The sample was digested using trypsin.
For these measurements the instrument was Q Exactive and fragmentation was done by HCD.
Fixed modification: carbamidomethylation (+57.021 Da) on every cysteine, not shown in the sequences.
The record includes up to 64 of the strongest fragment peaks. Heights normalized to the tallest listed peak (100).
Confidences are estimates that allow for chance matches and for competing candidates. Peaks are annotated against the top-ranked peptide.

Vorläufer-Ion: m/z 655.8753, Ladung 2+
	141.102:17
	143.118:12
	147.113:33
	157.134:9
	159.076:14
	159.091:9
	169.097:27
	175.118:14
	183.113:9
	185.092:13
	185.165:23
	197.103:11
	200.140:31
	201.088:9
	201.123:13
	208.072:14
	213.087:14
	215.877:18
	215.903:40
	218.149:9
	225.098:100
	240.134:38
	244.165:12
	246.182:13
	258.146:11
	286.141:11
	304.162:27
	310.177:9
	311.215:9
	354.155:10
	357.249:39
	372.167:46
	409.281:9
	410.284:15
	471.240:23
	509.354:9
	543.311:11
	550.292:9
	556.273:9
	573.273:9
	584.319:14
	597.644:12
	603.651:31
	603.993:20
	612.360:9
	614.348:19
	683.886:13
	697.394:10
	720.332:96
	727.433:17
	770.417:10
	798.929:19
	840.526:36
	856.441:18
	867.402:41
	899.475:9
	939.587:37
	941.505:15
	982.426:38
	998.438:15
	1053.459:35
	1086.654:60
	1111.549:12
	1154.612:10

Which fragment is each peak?
147.113 is y1 | 357.249 is y3 | 543.311 is y5 | 614.348 is y6 | 727.433 is y7 | 840.526 is y8 | 939.587 is y9 | 1086.654 is y10 | 612.360 is y11^2 | 225.098 is b2 | 372.167 is b3 | 471.240 is b4 | 584.319 is b5 | 354.155 is b3-H2O | 197.103 is a2

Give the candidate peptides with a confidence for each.
SHFVLIAGEPLK [0.99]
Apparently also in the isolation window: GTVADFPGFDER (2+, m/z 655.80): 159.076 is b2 | 175.118 is y1 | 258.146 is b3 | 304.162 is y2 | 720.332 is y6 | 867.402 is y7 | 982.426 is y8 | 1053.459 is y9